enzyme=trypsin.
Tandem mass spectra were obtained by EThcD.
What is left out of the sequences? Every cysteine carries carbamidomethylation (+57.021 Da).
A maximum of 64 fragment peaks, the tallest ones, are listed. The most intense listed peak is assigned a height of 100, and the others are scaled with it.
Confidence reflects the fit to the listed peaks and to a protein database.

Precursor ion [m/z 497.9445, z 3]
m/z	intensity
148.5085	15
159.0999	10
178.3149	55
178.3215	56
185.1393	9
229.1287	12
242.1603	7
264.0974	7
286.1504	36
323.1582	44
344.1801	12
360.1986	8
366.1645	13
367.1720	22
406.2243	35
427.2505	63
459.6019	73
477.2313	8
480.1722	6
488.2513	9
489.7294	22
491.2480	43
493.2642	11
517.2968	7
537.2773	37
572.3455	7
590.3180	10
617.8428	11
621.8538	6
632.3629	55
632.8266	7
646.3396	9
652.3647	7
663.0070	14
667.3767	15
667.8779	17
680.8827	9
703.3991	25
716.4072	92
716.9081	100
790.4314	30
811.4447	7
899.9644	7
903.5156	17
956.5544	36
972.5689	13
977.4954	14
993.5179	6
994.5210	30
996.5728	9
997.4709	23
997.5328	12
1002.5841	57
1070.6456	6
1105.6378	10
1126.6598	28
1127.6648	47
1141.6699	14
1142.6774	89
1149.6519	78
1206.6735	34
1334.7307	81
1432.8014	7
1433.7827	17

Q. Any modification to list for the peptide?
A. No, nothing to report.

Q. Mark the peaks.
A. y3+ +GQR (360.1986), y8+ (972.5689), y10+ +GI (1142.6774), y11+++ +H (427.2505), y12+++ +P (459.6019), z1+ +R (159.0999), z3+ +GQ (344.1801), z4+ +F (491.2480), z5+ +V (590.3180), z6+ +I (703.3991), z8+ +RP (956.5544), z10+ +GI (1126.6598), z11++ +H (632.3629), z12++ +P (680.8827), c3+ +DPH (367.1720), c5+ +GI (537.2773), c7+ +RP (790.4314), c8+ +I (903.5156), c9+ +V (1002.5841), c10+ +F (1149.6519), c11+ +G (1206.6735), c12+ +Q (1334.7307), y2-NH3+ (286.1504), z9+H+ (1070.6456), z10+H+ (1127.6648), c3-H+ (366.1645)

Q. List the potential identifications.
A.
1. DPHGIRPIVFGQR - confident